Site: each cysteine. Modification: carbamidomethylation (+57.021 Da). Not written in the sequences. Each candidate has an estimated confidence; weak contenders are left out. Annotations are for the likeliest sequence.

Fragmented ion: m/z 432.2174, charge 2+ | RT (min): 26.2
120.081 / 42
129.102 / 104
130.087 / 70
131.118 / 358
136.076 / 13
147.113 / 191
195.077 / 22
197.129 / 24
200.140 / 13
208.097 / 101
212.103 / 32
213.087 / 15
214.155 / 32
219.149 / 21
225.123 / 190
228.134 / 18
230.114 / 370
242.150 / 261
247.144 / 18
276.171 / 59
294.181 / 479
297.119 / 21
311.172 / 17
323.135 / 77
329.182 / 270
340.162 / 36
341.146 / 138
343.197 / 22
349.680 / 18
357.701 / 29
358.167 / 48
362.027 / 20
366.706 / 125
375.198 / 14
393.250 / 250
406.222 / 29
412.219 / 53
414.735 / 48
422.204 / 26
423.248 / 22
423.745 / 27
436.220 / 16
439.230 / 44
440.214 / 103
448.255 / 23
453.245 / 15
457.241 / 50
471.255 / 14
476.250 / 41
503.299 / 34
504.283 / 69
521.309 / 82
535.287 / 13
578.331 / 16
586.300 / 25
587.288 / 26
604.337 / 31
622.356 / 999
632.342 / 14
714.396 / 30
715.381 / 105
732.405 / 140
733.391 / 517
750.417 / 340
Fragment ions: 147.113 is y1 +K | 200.140 is b2 +KA | 329.182 is b3 +E | 457.241 is b4 +Q | 129.102 is y1-H2O | 130.087 is y1-NH3 | 311.172 is b3-H2O | 439.230 is b4-H2O | 440.214 is b4-NH3
Possible sequences: {"KAEQMEK": "50%", "EENPVFK with an M+1 precursor": "25%"}
More than one sequence is compatible with the scan.
Another precursor seems to contribute: LQTQVFK [z=2] - 242.150 is b2 | 294.181 is y2 | 343.197 is b3 | 393.250 is y3 | 471.255 is b4 | 521.309 is y4 | 622.356 is y5 | 750.417 is y6

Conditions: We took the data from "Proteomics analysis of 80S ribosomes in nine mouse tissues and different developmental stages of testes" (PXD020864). Organism(s): Mus musculus. Conditions of this sample: material: kidney; time: adult; extract: 80S ribosome (monosome) proteins. enzyme=trypsin. Run on Orbitrap Fusion Lumos, fragmented with HCD.